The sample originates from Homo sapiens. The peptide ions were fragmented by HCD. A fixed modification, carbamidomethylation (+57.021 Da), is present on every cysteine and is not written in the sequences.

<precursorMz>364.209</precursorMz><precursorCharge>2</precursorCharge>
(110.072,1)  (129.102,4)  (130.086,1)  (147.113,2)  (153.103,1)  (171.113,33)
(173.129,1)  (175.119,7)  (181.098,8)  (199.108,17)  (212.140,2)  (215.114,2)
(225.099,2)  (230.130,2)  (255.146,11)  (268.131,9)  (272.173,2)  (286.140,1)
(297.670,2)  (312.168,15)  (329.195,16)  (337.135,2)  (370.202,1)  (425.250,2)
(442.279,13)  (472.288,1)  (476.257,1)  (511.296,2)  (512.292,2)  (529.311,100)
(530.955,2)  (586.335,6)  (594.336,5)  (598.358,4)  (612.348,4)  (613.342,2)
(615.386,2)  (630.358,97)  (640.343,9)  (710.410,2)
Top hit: PTSLGPR (prob. 99%)
Modifications: none
Formula: C31H54N10O10
Cleavages seen: 6 of 6
Measured neutral mass: 726.403 Da
Annotated peaks: 171.11 [a2], 175.12 [y1], 181.10 [b2-18], 199.11 [b2], 255.15 [y2-17], 268.13 [b3-18], 272.17 [y2], 286.14 [b3], 312.17 [y3-17], 329.20 [y3], 425.25 [y4-17], 442.28 [y4], 511.30 [y5-18], 529.31 [y5], 612.35 [y6-18], 630.36 [y6]